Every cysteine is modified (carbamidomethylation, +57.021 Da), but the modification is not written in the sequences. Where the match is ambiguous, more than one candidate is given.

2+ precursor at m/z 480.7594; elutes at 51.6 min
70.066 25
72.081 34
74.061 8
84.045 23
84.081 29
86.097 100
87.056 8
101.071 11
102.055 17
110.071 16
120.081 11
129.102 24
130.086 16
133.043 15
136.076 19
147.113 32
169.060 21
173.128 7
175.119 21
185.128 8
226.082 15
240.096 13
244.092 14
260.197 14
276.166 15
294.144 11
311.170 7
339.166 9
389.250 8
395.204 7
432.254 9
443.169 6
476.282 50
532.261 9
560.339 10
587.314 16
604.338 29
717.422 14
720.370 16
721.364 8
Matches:
* ENLQSITR, 99%
Mods: none
Chemical formula: C39H69N13O15
Theoretical neutral mass: 959.5036 Da
Explained intensity: 49%
Protein's organism: Mus musculus
Measured neutral mass: 959.504 Da
Stretches of unproven order: E1-N2
Assigned peaks: Imm-T = 74.06 | Imm-E-H2O = 84.05 | Imm-L/I = 86.10 | Imm-N = 87.06 | Imm-Q = 101.07 | a1 = 102.06 | y1 = 175.12 | b2-H2O = 226.08 | b2 = 244.09 | y2 = 276.17 | b3-H2O = 339.17 | y3 = 389.25 | y4 = 476.28 | y5-NH3 = 587.31 | y5 = 604.34 | y6 = 717.42

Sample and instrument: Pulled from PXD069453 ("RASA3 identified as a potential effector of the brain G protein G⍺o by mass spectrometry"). This sample is of Mus musculus origin. Proteins were digested with trypsin. Instrument for these spectra: Q Exactive Plus.